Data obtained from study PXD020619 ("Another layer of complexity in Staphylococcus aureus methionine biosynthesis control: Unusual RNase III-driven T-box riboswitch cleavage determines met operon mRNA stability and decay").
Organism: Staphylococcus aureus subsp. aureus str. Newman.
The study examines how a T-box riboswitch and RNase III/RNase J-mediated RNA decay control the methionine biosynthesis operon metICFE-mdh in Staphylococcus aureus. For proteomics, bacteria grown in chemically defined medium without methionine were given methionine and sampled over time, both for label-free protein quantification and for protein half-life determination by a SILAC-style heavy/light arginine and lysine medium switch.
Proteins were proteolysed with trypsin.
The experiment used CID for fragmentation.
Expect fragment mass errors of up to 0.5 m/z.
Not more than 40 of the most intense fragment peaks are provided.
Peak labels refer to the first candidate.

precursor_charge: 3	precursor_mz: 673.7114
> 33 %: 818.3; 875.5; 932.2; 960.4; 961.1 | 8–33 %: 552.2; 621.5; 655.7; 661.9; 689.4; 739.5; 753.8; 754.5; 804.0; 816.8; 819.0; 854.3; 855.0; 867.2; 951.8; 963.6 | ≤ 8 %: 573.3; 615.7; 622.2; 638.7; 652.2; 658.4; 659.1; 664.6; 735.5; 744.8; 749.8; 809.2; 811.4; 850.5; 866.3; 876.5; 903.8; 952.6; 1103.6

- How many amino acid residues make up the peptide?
  18 residues in total.

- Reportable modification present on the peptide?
  Yes, list a heavy SILAC label on K17 and a heavy SILAC label on K18.

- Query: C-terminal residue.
  Lysine (K).

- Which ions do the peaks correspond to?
  y12(2+) at 689.4; y6 at 735.5; y13(2+) at 753.8; y14(2+) at 818.3; y7 at 850.5; y15(2+) at 875.5; y16(2+) at 932.2; y17(2+) at 960.4; y8 at 963.6

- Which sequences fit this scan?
  VGLNEETLSILDTEITK[Label:13C(6)15N(2)]K[Label:13C(6)15N(2)] (near certain)

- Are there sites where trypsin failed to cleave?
  No, none.